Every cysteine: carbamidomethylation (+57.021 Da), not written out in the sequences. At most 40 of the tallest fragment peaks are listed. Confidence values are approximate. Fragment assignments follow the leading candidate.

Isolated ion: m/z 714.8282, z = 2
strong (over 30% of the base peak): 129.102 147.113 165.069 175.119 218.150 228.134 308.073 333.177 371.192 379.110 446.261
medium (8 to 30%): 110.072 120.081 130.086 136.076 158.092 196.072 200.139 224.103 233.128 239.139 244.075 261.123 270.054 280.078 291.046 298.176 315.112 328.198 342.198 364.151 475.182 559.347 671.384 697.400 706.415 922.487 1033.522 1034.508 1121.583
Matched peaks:
147.113: y1
218.150: y2
333.177: y3
446.261: y4
559.347: y5
706.415: y6
922.487: y8
1121.583: y10
308.073: b2
379.110: b3
129.102: y1-H2O
130.086: y1-NH3
200.139: y2-H2O
1033.522: y9-NH3
244.075: b2-CH4SO
315.112: b3-CH4SO
280.078: a2
364.151: internal-SEF
120.081: immonium F
Top hit: M[+15.9949]CAQSEFILDAK
Estimated confidence: 99%
PTMs: oxidation on M1; Molecular formula: C60H97N15O21S2; Theoretical neutral mass: 1427.6425 Da; Intensity explained: 54%; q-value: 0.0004; Observed mass: 1427.642 Da; Order taken from the database: M1-C2, S5-E6

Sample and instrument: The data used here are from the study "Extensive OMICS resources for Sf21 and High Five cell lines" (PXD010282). The study covers Spodoptera frugiperda and Trichoplusia ni. Experimental condition: strain: Sf21; material: cells; extract: tryptic peptides, high pH reversed-phase prefractionated; method: MaxQuant Andromeda peak list, HCD FTMS. The protease here was trypsin. Fragments with a clear isotope pattern were recalculated as singly charged ions.